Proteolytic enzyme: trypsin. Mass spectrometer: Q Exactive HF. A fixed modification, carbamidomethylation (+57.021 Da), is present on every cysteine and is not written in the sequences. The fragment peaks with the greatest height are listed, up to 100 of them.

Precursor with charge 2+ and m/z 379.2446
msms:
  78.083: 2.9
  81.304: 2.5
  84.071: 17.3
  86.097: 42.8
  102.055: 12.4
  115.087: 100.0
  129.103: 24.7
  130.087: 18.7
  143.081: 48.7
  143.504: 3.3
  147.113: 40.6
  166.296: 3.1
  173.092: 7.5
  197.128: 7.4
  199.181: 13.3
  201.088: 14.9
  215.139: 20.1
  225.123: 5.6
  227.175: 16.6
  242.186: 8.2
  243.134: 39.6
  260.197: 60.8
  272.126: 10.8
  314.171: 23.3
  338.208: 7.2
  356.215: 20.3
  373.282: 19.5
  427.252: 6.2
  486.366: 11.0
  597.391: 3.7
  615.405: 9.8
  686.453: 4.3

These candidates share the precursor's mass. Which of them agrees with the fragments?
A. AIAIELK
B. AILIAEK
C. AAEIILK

Selected: C, AAEIILK.

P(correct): 0.99
Explained peaks:
immonium L/I 86.097
immonium E 102.055
a2 115.087
y1-H2O 129.103
y1-NH3 130.087
b2 143.081
y1 147.113
int(AE-CO) 173.092
int(II-CO) 199.181
int(AE) 201.088
int(EI-CO) 215.139
int(EI-H2O) 225.123
int(II) 227.175
y2-H2O 242.186
int(EI) 243.134
y2 260.197
b3 272.126
int(AEI) 314.171
y3 373.282
y4 486.366
y5-H2O 597.391
y5 615.405
y6 686.453